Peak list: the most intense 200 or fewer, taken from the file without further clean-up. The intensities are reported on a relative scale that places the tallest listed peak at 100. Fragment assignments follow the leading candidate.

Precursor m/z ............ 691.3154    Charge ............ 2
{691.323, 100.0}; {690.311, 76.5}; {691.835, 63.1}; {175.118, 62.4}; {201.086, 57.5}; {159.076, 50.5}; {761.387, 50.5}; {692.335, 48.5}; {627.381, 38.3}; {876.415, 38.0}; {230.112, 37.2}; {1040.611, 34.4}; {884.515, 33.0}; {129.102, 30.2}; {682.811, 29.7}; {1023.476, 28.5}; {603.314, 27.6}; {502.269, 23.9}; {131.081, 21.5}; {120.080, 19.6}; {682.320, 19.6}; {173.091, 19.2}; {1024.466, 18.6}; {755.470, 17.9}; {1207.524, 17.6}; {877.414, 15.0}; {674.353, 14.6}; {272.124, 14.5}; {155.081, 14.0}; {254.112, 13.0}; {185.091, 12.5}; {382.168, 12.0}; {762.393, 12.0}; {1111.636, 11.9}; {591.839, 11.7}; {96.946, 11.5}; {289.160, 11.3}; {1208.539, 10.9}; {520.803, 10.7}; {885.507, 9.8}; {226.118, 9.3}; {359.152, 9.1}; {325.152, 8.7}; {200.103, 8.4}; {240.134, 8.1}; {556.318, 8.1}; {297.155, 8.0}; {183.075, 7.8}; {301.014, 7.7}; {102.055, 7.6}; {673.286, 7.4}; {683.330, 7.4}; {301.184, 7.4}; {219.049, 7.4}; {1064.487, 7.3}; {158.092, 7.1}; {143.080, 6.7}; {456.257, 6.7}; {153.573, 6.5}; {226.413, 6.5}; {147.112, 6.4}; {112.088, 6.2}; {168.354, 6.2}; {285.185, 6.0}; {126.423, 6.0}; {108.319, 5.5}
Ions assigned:
immonium E 102.055
immonium R-NH3 112.088
immonium F 120.080
a2 131.081
int. AA 143.080
int. AT-H2O 155.081
y1-NH3 158.092
b2 159.076
int. AT 173.091
y1 175.118
int. AE-H2O 183.075
int. AE 201.086
b3 230.112
int. AAE-H2O 254.112
int. AAE 272.124
y2 289.160
b4 359.152
y5 502.269
y6 603.314
y7 674.353
parent-H2O²⁺ 682.320
parent-NH3²⁺ 682.811
y8 761.387
y8 iso1 762.393
y9 876.415
y9 iso1 877.414
y10 1023.476
b13 1207.524
Candidate peptides:
- SAAEFDSATGGVNR - 99%
Modified residues: none | Molecular formula: C56H88N18O23 | Calculated mass: 1380.6270 Da | Mass error: -7.8 ppm | Bonds covered: 10 of 13 | Protein: Putative Proteasome, beta subunit (NITMOv2_0803, A0A0K2G8F0) | Protein's organism: Nitrospira moscoviensis | Observed mass: 1380.616 Da | Residues whose order the peaks leave open: S1-A2, G10-V12

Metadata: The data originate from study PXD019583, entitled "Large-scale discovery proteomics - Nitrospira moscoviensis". Taxon: Nitrospira moscoviensis. Recorded for this sample: run type: fraction series; strain: M-1; genome: NZ_CP011801.1; material: cells; medium: NOB mineral salts medium with nitrite; setting: membrane bioreactor, steady state; extract: soluble protein fraction, high pH reversed-phase fractionated; fraction: high pH fraction 2. The peptides result from digestion with trypsin. Instrument = Q Exactive.